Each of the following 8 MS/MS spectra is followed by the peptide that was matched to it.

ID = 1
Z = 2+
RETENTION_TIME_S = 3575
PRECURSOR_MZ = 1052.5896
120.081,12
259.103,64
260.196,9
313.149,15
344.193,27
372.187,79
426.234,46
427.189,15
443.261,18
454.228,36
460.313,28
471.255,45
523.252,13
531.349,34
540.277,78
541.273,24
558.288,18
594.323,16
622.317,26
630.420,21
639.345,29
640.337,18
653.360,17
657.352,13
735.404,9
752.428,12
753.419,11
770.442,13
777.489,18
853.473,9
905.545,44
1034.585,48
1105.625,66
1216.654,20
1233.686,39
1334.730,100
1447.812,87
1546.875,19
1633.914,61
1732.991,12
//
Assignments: 260.20: y2 | 460.31: y4 | 531.35: y5 | 630.42: y6 | 777.49: y7 | 905.55: y9 | 1034.59: y10 | 1105.63: y11 | 1233.69: y12 | 1334.73: y13 | 1447.81: y14 | 1546.88: y15 | 1633.91: y16 | 1732.99: y17 | 259.10: b3 | 372.19: b4 | 471.26: b5 | 558.29: b6 | 657.35: b7 | 770.44: b8 | 1216.65: y12-NH3 | 454.23: b5-NH3 | 540.28: b6-H2O | 639.35: b7-H2O | 752.43: b8-H2O | 753.42: b8-NH3 | 853.47: b9-H2O | 344.19: a4 | 443.26: a5 | 120.08: imm. F
Possible peptides:
1) SGNLVSVLTQAEGAFVASLIK (firm, 99%)

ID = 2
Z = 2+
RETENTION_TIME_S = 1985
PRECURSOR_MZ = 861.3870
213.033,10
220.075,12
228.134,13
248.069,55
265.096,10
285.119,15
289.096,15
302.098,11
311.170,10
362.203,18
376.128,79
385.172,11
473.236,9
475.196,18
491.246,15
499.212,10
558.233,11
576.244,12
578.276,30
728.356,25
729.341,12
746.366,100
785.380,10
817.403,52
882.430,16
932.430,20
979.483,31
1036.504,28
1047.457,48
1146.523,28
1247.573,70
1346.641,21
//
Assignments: 362.20: y3 | 491.25: y4 | 578.28: y5 | 746.37: y7 | 817.40: y8 | 932.43: y9 | 1047.46: y10 | 1146.52: y11 | 1247.57: y12 | 1346.64: y13 | 248.07: b2 | 376.13: b3 | 475.20: b4 | 576.24: b5 | 473.24: y4-H2O | 728.36: y7-H2O | 729.34: y7-NH3 | 558.23: b5-H2O | 220.08: a2 | 228.13: internal QV | 289.10: internal C(cam)Q | 302.10: internal DDA | 385.17: internal PASE | 499.21: internal PASEN
Possible peptides:
1) SC(cam)QVTVDDAPASENTK (firm, 99%)

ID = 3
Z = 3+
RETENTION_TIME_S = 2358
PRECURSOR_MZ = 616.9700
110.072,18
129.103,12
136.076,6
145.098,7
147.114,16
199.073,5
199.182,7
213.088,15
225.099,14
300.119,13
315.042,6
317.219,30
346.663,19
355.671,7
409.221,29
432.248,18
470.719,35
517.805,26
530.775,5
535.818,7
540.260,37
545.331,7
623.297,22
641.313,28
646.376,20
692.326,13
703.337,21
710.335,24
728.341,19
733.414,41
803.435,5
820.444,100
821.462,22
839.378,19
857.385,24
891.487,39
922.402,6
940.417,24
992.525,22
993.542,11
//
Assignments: 147.11: y1 | 317.22: y3 | 432.25: y4 | 545.33: y5 | 646.38: y6 | 733.41: y7 | 820.44: y8 | 891.49: y9 | 992.53: y10 | 225.10: b2 | 409.22: b4 | 540.26: b5 | 641.31: b6 | 728.34: b7 | 857.39: b8 | 129.10: y1-H2O | 623.30: b6-H2O | 710.34: b7-H2O | 355.67: b7-H2O++ | 839.38: b8-H2O | 940.42: b9-H2O | 470.72: b9-H2O++ | 110.07: imm. H
Possible peptides:
1) HSIAMTSETASSTIDGLK (good, 90%)

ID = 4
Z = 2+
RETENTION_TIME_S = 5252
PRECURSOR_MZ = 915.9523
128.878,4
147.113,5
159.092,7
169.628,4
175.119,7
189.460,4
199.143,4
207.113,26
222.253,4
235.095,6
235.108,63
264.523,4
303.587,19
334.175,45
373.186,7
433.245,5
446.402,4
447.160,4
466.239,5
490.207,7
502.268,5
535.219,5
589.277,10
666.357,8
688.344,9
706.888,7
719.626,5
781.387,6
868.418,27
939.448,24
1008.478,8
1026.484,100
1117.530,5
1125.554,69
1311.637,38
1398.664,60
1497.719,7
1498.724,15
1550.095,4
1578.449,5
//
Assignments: 175.12: y1 | 466.24: y4 | 666.36: y6 | 781.39: y7 | 868.42: y8 | 939.45: y9 | 1026.48: y10 | 1125.55: y11 | 1311.64: y12 | 1398.66: y13 | 1497.72: y14 | 235.11: b2 | 334.18: b3 | 433.25: b4 | 1008.48: y10-H2O | 502.27: b5-H2O | 688.34: b6-H2O | 207.11: a2 | 199.14: internal VV | 373.19: internal VSW | 159.09: imm. W
Possible peptides:
1) SFVVSWVSASDTVSGFR (firm, 99%)

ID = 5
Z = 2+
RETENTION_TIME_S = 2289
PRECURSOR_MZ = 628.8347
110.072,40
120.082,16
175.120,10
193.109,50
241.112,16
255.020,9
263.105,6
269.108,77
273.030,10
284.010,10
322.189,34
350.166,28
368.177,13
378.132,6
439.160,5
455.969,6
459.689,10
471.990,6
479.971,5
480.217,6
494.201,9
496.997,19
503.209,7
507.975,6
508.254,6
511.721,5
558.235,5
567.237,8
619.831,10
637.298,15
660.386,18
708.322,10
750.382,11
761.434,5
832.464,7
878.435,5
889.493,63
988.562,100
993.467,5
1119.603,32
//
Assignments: 175.12: y1 | 660.39: y6 | 761.43: y7 | 832.46: y8 | 889.49: y9 | 988.56: y10 | 1119.60: y11 | 269.11: b2 | 368.18: b3 | 350.17: b3-H2O | 241.11: a2 | 619.83: p-H2O++ | 110.07: imm. H | 120.08: imm. F
Possible peptides:
1) HMVGATPFAVAR (firm, 99%)

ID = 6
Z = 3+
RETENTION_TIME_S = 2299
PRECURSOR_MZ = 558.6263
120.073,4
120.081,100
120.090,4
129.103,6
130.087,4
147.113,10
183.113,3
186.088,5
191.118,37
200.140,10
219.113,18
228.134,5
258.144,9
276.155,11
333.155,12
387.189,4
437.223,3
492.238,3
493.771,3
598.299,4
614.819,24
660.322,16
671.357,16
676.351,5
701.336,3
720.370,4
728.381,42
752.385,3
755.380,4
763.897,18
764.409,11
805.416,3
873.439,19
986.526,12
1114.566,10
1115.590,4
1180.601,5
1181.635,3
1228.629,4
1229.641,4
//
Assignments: 147.11: y1 | 276.16: y2 | 492.24: y4 | 660.32: y6 | 873.44: y8 | 437.22: y8++ | 986.53: y9 | 493.77: y9++ | 1114.57: y10 | 1228.63: y11 | 614.82: y11++ | 671.36: y12++ | 728.38: y13++ | 763.90: y14++ | 219.11: b2 | 333.16: b3 | 129.10: y1-H2O | 130.09: y1-NH3 | 258.14: y2-H2O | 387.19: y3-H2O | 755.38: b14-H2O++ | 191.12: a2 | 186.09: internal AN | 200.14: internal NL-CO | 228.13: internal NL | 120.08: imm. F | 1229.64: y11 13C
Possible peptides:
1) FANLNQLGRPASEEK (firm, 99%)

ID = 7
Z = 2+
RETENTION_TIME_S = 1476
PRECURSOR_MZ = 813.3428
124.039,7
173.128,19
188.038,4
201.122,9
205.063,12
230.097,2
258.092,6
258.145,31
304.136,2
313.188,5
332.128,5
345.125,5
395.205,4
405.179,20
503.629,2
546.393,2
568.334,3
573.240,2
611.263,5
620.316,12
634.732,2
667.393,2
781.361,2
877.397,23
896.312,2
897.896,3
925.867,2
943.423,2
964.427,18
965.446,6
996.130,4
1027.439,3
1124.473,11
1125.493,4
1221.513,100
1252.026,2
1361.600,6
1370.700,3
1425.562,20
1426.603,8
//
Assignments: 395.21: y3 | 620.32: y5 | 877.40: y7 | 964.43: y8 | 1124.47: y9 | 1221.51: y10 | 611.26: y10++ | 1425.56: y12 | 201.12: b2 | 258.15: b3 | 405.18: b4 | 1426.60: b13-H2O | 173.13: a2 | 205.06: internal GM(ox) | 230.10: internal PC(cam)-CO | 258.09: internal PC(cam) | 345.13: internal PC(cam)S
Possible peptides:
1) TVGM(ox)PC(cam)SPC(cam)PQGRY (firm, 99%)

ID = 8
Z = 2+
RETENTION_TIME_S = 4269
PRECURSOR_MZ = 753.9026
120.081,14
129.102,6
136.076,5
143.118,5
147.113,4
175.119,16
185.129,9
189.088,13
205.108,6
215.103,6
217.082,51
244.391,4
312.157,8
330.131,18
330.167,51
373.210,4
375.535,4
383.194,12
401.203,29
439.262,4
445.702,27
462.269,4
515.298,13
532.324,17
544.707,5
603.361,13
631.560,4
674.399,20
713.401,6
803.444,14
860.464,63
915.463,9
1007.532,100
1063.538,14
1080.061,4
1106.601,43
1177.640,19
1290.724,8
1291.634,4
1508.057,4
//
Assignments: 175.12: y1 | 532.32: y4 | 603.36: y5 | 674.40: y6 | 803.44: y7 | 860.46: y8 | 1007.53: y9 | 1106.60: y10 | 1177.64: y11 | 1290.72: y12 | 217.08: b2 | 330.17: b3 | 401.20: b4 | 515.30: y4-NH3 | 312.16: b3-H2O | 383.19: b4-H2O | 189.09: a2 | 373.21: a4 | 185.13: internal LA | 120.08: imm. F
Possible peptides:
1) SELAVFGEAAPFLR (firm, 99%)

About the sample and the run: The biological source of the sample is Homo sapiens. Fragmentation by HCD.